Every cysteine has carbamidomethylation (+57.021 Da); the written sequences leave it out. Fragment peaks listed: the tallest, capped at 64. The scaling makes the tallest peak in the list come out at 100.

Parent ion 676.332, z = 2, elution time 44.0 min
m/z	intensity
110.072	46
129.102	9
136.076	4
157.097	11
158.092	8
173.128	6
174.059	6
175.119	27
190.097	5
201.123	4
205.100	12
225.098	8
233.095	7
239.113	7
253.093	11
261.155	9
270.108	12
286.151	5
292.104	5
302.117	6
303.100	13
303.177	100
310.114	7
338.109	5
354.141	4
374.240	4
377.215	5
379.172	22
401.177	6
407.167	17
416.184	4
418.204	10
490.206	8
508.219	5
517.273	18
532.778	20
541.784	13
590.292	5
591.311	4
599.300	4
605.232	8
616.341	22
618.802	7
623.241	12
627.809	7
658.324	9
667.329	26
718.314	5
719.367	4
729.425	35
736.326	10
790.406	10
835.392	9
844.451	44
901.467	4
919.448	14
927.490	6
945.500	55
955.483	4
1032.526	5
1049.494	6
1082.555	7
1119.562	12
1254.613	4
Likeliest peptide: TMSIEAQVDTTR
P(correct): 99%
Modifications: none | Elemental formula: C54H94N16O22S | Theoretical neutral mass: 1350.6449 Da | Matched intensity: 18% | Backbone bonds with an ion: 8 of 11 | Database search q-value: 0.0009 | Residues the ladder does not order: T1-M2, V8-D9
Peak annotations: 175.12 y1 | 377.22 y3 | 591.31 y5 | 719.37 y6 | 790.41 y7 | 919.45 y8 | 1032.53 y9 | 1119.56 y10 | 233.10 b2 | 158.09 y1-NH3 | 302.12 b3-H2O | 205.10 a2 | 667.33 precursor-H2O++

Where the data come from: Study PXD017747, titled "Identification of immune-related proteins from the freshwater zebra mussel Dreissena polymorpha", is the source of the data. Material from Dreissena polymorpha was analysed. Digestion protease: trypsin. Spectra were acquired on Q Exactive HF.